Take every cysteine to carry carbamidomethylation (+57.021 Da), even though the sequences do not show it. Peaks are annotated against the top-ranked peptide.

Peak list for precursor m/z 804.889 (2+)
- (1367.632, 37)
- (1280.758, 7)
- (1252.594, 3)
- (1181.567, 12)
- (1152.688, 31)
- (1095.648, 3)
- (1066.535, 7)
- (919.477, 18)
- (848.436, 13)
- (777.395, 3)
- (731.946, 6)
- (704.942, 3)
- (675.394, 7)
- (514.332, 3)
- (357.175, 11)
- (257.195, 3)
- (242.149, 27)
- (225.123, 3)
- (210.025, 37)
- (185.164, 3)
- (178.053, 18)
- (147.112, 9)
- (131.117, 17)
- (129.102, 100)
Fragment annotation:
- 147.112: y1 +K
- 777.395: y7
- 848.436: y8 +A
- 919.477: y9 +A
- 1066.535: y10 +F
- 1181.567: y11 +D
- 1252.594: y12 +A
- 1367.632: y13 +D
- 242.149: b2 +IQ
- 357.175: b3 +D
- 129.102: y1-H2O
- 225.123: b2-NH3
Best match: IQDADFAAETAELSK (prob. 0.99)
Modified residues: none
Theoretical neutral mass: 1607.7679 Da
Intensity explained: 64%
Backbone bonds with an ion: 8 of 14
Protein match: Flagellin (fliC, Q88ES5)
Organism: Pseudomonas putida
Order not shown by the fragments: I1-Q2, E9-S14

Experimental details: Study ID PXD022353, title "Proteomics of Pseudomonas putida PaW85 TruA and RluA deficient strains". Sampled organism(s): Pseudomonas putida KT2440. Protein digestion was performed with trypsin. Instrument of acquisition: LTQ Orbitrap XL.